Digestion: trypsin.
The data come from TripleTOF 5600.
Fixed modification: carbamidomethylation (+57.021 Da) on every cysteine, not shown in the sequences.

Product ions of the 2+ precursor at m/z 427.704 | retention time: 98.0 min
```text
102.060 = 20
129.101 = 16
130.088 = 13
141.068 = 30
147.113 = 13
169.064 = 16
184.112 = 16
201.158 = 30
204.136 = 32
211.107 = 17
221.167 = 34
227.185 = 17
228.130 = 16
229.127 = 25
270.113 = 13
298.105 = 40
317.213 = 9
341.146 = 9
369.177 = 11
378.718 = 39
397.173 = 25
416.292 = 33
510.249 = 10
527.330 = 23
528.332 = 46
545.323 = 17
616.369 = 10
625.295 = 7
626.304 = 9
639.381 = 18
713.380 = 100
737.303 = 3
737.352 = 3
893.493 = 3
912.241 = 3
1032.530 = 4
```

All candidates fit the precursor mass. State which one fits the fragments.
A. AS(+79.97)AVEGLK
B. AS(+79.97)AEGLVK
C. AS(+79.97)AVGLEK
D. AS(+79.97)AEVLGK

AS(+79.97)AEVLGK, listed as D.

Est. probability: 0.99
Ion assignments:
  378.72 prec-H3PO4++
  416.29 y(4)+
  204.14 y(2)+
  141.07 b(2)-H3PO4+
  545.32 y(5)+
  129.10 y(1)-H2O+
  130.09 y(1)-NH3+
  147.11 y(1)+
  616.37 y(6)+
  317.21 y(3)+
  341.15 b(4)-H3PO4+